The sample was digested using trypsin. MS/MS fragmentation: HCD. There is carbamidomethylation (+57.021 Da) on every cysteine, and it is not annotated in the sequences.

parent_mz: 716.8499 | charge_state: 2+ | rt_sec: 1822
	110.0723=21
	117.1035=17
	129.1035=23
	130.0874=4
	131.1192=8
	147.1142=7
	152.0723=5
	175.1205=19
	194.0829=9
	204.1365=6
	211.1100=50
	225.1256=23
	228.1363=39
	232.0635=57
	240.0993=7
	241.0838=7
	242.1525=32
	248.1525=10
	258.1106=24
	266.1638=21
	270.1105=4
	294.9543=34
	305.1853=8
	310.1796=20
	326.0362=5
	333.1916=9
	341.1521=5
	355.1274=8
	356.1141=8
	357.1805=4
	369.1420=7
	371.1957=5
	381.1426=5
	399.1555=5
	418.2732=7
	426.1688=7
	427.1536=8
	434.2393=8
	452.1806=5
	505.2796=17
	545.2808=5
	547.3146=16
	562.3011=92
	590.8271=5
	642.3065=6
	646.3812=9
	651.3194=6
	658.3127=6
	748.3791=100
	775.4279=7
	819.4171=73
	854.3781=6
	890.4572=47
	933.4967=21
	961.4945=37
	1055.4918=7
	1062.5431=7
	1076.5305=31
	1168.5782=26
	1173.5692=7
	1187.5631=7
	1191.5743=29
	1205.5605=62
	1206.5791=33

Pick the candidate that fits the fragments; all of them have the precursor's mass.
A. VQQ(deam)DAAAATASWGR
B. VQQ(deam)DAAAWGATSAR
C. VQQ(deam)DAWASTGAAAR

Choice B, VQQ(deam)DAAAWGATSAR. Number of matched b and y ions: 9 for A, 13 for B and 7 for C.

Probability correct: 99%
Annotated peaks: y1 (175.1205), y3 (333.1916), y4 (434.2393), y5 (505.2796), y6 (562.3011), y7 (748.3791), y8 (819.4171), y9 (890.4572), y10 (961.4945), y11 (1076.5305), y12 (1205.5605), b2 (228.1363), b3 (357.1805), y12-H2O (1187.5631), y13-H2O^2+ (658.3127), b2-NH3 (211.1100), b8-NH3 (854.3781), internal QQ(deam) (258.1106)